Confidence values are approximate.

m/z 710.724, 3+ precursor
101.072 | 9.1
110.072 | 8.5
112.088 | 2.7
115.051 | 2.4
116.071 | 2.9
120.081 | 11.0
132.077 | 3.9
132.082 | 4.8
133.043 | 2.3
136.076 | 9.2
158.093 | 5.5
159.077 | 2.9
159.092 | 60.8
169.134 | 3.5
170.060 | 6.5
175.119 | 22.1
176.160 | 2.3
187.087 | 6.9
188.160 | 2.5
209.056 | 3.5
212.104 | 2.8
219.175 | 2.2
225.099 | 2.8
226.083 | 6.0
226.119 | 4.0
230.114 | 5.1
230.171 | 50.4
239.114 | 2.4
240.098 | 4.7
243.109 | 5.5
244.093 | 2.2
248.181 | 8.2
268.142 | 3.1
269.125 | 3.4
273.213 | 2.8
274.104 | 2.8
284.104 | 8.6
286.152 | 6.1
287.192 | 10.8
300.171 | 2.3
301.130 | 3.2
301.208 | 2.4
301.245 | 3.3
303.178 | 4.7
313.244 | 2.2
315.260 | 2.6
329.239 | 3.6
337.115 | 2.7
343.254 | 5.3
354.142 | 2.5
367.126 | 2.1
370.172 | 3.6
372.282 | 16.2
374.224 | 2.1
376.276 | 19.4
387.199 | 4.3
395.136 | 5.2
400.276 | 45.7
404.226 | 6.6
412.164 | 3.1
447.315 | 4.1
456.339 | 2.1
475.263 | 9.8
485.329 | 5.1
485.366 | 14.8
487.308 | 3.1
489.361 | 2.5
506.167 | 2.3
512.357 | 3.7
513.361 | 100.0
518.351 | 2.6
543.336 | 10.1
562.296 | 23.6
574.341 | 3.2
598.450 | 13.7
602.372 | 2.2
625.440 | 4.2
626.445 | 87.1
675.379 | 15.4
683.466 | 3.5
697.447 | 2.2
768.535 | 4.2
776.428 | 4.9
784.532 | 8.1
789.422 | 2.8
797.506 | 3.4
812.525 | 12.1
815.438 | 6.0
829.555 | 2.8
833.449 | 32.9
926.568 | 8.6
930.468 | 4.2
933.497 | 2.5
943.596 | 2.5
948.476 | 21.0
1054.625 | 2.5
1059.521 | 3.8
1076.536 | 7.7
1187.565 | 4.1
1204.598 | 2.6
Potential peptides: {"[+229.1629]-GLLLWNQQDGTLSATQR": 0.99}
Share of listed intensity explained: 72% | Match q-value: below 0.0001 | Protein: ER membrane protein complex subunit 10 (Emc10, Q3TAS6) | Protein's organism: Mus musculus | Measured neutral mass: 2129.150 Da | Stretches of unproven order: none
Labelled peaks: {"y1": 175.12, "y2": 303.18, "y3": 404.23, "y4": 475.26, "y5": 562.30, "y6": 675.38, "y7": 776.43, "y8": 833.45, "y9": 948.48, "y10": 1076.54, "y11": 1204.60, "b1": 287.19, "b2": 400.28, "b3": 513.36, "b4": 626.45, "b5": 812.53, "b6": 926.57, "b7": 1054.63, "y1-17": 158.09, "y2-17": 286.15, "y3-17": 387.20, "y8-18": 815.44, "y9-18": 930.47, "y11-17": 1187.57, "a2": 372.28, "a3": 485.37, "a4": 598.45, "a5": 784.53, "internal GT": 159.08, "internal TQ-18": 212.10, "internal TQ": 230.11, "internal NQ": 243.11, "internal QD": 244.09, "internal DGT": 274.10, "internal LW": 300.17, "internal WN": 301.13, "immonium Q": 101.07, "immonium R-17": 112.09, "immonium W": 159.09, "intact tag": 230.17}

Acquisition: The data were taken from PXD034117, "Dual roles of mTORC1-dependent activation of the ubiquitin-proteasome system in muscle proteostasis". organism=Mus musculus. Conditions of this sample: material: skeletal muscle. Protein digestion was performed with trypsin. What were the spectra measured on? Q Exactive HF.